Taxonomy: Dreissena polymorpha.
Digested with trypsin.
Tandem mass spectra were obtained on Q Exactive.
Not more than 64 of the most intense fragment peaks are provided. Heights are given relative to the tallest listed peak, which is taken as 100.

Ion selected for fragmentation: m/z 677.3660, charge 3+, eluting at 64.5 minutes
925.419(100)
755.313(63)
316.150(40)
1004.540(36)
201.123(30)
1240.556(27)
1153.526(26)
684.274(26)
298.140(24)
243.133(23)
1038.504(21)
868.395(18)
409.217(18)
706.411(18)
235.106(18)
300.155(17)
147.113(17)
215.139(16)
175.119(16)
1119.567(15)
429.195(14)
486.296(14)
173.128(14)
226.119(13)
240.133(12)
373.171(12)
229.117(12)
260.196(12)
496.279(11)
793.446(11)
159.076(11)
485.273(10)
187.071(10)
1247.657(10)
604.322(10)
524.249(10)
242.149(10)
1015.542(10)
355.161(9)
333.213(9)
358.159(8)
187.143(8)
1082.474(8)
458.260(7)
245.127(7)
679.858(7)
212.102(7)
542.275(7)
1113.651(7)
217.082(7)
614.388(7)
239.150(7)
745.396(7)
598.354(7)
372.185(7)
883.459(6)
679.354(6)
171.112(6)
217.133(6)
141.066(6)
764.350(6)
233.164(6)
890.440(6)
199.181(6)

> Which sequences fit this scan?
ADLEILQKDPNSPLYSVK
ID confidence: secure, 99%

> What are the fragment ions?
y1 147.113
a2 159.076
b2 187.071
b3 300.155
y3 333.213
internal DLE 358.159
internal QKD 372.185
b4 429.195
internal LQKD 485.273
y4 496.279
b5 542.275
y12-18^2+ 679.354
y12-17^2+ 679.858
y6 706.411
y7 793.446
y9 1004.540
precursor^2+ 1015.542
y10 1119.567
y11 1247.657